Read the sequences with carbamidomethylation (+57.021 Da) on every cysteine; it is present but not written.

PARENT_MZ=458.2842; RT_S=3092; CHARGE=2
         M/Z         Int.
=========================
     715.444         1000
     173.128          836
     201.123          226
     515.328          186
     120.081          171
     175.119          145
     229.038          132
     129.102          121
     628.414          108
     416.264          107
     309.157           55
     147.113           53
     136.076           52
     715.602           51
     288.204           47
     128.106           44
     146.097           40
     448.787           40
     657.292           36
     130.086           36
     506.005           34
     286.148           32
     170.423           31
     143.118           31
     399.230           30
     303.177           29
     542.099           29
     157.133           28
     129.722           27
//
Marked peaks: 173.128 [a2], 175.119 [y1], 201.123 [b2], 286.148 [y2-NH3], 303.177 [y2], 399.230 [y3-NH3], 416.264 [y3], 515.328 [y4], 628.414 [y5], 715.444 [y6]
Peptide: TVSLVLQR, 0.99
Monoisotopic mass: 914.5549 Da
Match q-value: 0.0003
Protein: Acyl-CoA-binding domain-containing protein 6 (ACBD6, Q9BR61)
Taxon: Homo sapiens
Precursor neutral mass: 914.554 Da
Residues whose order the peaks leave open: T1-V2

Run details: Source organism: Homo sapiens. Experimental condition: material: frontal cortex; clinical group: Alzheimer's disease. Proteolysis: trypsin. Fragmentation was carried out by HCD, with Orbitrap Eclipse as the instrument.